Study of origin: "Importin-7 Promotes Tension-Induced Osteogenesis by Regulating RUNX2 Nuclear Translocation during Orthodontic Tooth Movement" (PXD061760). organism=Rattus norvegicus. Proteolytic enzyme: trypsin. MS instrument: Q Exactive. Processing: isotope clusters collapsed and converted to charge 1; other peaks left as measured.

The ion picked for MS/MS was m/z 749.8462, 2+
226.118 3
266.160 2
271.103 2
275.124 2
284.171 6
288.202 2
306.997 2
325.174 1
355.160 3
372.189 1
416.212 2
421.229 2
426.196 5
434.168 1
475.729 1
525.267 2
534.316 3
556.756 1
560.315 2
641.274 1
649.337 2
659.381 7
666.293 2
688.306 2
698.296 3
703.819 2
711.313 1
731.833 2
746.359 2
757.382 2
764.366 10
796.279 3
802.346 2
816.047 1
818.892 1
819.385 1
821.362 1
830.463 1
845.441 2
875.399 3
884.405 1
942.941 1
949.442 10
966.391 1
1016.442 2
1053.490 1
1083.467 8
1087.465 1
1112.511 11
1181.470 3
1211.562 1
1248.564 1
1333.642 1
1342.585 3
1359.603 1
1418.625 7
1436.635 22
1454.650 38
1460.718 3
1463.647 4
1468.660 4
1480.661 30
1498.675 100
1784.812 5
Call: KATDAEADVASLNR with a calcium ion in place of two protons (+37.947 Da); the site is not settled, probability 40%
Explained peaks: {"y5": 560.315, "y6": 659.381, "y8": 845.441, "y10": 1083.467, "b4": 416.212, "y7-NH3": 757.382, "y11-NH3": 1181.470, "y12-H2O^2+": 641.274, "precursor": 1498.675}